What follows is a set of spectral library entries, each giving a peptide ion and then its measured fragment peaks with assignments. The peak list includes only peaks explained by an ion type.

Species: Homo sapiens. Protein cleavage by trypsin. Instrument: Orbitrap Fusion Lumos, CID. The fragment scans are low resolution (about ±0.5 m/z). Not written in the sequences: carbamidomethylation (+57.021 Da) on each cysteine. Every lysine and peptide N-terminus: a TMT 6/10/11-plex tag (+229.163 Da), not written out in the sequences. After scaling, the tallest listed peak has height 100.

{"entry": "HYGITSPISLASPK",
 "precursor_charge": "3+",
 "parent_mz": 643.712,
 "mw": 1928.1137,
 "peaks": [[376.3, 4, "y1"], [473.4, 51, "y2"], [474.3, 17, "y2 iso1"], [550.1, 22, "b8²⁺"], [560.4, 38, "y3"], [561.4, 15, "y3 iso1"], [593.7, 13, "b9²⁺"], [613.5, 7, "y4-H2O"], [631.6, 20, "y4"], [632.5, 8, "y4 iso1"], [672.1, 2, "y11²⁺"], [685.8, 94, "b11²⁺"], [720.4, 22, "b12-H2O²⁺ or b12-NH3²⁺"], [729.4, 100, "b12²⁺"], [744.5, 2, "y5"], [831.7, 3, "y6"], [888.6, 5, "b6"], [889.6, 3, "b6 iso1"]]}
Probability correct: 0.99

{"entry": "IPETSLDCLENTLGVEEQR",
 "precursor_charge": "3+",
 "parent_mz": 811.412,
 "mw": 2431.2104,
 "peaks": [[303.2, 6, "y2"], [343.3, 23, "b1"], [432.3, 15, "y3"], [543.3, 6, "y4-H2O"], [561.3, 83, "y4"], [562.3, 27, "y4 iso1"], [569.4, 5, "b3"], [660.4, 14, "y5"], [661.5, 6, "y5 iso1"], [717.4, 60, "y6"], [718.4, 27, "y6 iso1"], [802.4, 49, "b12²⁺"], [830.5, 15, "y7"], [858.5, 13, "b13²⁺"], [870.6, 7, "b6"], [887.4, 60, "b14²⁺"], [936.9, 100, "b15²⁺"], [985.6, 7, "b7"], [1028.7, 9, "y9-NH3"], [1029.6, 6, "y9-NH3 iso1"], [1045.7, 12, "y18²⁺ or y9"], [1157.7, 5, "y10-NH3"]]}
Probability correct: 0.99

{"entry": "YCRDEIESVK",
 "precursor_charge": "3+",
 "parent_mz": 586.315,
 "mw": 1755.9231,
 "peaks": [[376.4, 89, "y1"], [412.7, 96, "b4²⁺"], [458.4, 64, "y2-NH3 or y6-H2O²⁺"], [475.4, 41, "y2"], [477.3, 100, "b5²⁺"], [533.7, 31, "b6²⁺"], [553.4, 38, "b2"], [562.4, 89, "y3"], [580.5, 41, "precursor-H2O³⁺"], [598.3, 53, "b7²⁺"], [641.8, 27, "b8²⁺"], [673.5, 19, "y4-H2O"], [691.5, 81, "y4"], [804.6, 44, "y5"], [933.6, 33, "y6"], [936.5, 40, "b5-NH3"]]}
Probability correct: 0.99

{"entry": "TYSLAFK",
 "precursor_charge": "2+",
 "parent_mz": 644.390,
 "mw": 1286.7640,
 "peaks": [[303.3, 12, "a1"], [331.2, 40, "b1"], [358.3, 9, "y1-H2O"], [376.3, 83, "y1"], [466.3, 13, "a2"], [476.4, 9, "b2-H2O"], [494.4, 48, "b2"], [523.4, 89, "y2"], [553.3, 10, "a3"], [581.4, 51, "b3"], [594.5, 98, "y3"], [635.5, 100, "precursor-H2O²⁺"], [666.5, 12, "a4"], [676.5, 21, "b4-H2O"], [694.5, 67, "b4"], [707.5, 43, "y4"], [765.5, 90, "b5"], [794.6, 77, "y5"], [884.6, 9, "a6"], [912.6, 54, "b6"], [957.7, 89, "y6"]]}
Probability correct: 0.99